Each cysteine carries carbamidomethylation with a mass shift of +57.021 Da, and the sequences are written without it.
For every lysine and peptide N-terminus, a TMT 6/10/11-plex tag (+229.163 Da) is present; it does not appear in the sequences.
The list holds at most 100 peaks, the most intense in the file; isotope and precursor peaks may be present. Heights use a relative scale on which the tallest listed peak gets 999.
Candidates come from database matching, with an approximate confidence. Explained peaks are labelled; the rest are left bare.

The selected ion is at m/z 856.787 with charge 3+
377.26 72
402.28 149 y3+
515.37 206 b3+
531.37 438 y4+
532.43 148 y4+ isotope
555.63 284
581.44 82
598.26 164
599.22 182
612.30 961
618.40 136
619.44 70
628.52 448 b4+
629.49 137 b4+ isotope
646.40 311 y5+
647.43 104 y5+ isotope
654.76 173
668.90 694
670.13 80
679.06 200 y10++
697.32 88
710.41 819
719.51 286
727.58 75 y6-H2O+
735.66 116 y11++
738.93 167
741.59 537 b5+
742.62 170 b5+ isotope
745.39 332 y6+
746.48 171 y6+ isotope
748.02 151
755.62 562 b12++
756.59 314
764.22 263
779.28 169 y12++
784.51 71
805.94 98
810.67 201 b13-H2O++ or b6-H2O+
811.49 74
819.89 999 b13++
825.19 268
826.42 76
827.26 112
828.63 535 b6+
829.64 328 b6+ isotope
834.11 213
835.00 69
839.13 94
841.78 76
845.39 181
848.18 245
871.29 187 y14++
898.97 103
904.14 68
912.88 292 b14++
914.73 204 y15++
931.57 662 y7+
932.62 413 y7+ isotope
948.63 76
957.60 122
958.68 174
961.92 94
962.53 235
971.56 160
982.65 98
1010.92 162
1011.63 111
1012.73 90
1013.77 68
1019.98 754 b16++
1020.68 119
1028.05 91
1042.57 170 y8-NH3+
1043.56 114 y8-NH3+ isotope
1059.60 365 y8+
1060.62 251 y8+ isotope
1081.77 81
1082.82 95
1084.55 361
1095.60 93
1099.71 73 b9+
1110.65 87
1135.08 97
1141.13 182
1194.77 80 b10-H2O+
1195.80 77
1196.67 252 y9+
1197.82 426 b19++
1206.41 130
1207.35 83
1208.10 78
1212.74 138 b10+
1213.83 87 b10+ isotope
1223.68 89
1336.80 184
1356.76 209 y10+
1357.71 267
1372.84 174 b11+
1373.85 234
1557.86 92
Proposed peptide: ATLIISPSSICHQWVDEINR
Match probability: 99%
Mods: only the fixed ones | Molecular formula: C110[13C]4H183N30[15N]O34S | Theoretical neutral mass: 2567.3369 Da | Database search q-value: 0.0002 | Protein: E3 ubiquitin-protein ligase SHPRH (SHPRH, Q149N8) | Location: 717-736 | Precursor neutral mass: 2567.339 Da | Residues the ladder does not order: A1-L3, P7-S8, I18-N19

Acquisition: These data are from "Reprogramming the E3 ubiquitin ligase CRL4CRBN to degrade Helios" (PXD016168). In terms of species, the sample is from Homo sapiens. Sample conditions: run type: fraction series; strain: Jurkat; material: cells; health: T-cell acute lymphoblastic leukemia cell line; time: 4 hours; tmt channels: vehicle (DMSO) x3, ALV1 1 µM, ALV2 1 µM; fraction: 16. The proteins were cleaved with trypsin. Fragmentation by CID; spectra measured on Orbitrap Fusion Lumos. Expect fragment mass errors of up to 0.5 m/z.